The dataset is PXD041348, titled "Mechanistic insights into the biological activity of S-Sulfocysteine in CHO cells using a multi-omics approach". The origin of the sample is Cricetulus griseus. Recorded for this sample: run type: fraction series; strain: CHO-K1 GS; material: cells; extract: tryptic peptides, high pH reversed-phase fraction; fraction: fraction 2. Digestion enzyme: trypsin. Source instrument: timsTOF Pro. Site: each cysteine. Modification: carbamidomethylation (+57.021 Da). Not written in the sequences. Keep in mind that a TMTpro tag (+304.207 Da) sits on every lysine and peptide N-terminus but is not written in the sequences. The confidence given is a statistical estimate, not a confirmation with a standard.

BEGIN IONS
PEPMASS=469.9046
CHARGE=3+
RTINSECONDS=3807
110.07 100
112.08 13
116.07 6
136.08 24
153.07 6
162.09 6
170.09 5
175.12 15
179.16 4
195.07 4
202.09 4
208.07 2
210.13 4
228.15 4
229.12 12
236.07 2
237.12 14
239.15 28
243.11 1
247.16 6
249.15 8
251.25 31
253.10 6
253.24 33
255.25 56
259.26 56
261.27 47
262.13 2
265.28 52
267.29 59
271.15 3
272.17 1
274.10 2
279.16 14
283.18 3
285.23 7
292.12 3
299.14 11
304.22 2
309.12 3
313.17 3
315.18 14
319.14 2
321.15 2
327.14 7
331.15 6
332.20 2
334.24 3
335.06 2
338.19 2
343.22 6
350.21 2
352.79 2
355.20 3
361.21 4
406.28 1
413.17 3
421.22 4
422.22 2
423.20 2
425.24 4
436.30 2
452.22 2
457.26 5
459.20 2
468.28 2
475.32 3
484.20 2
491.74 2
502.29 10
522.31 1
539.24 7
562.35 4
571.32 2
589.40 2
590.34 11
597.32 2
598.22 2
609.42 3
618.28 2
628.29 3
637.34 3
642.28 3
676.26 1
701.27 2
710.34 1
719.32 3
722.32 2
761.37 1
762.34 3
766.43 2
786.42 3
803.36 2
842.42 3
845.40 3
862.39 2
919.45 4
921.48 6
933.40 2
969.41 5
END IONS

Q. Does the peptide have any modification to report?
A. Reportable modification: yes; oxidation on M7.

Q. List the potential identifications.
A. GLDHDFM(+15.99)PR, probability 0.90

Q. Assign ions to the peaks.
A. [(110.07, "immonium H"), (175.12, "y1+"), (272.17, "y2+"), (334.24, "a1+"), (355.20, "b4-H2O++"), (475.32, "b2+"), (562.35, "a3+"), (590.34, "b3+"), (842.42, "b5+"), (933.40, "y7+")]

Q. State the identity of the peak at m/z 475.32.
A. The signal at m/z 475.32 corresponds to b2+, namely the first 2 residues (GL), charge 1+.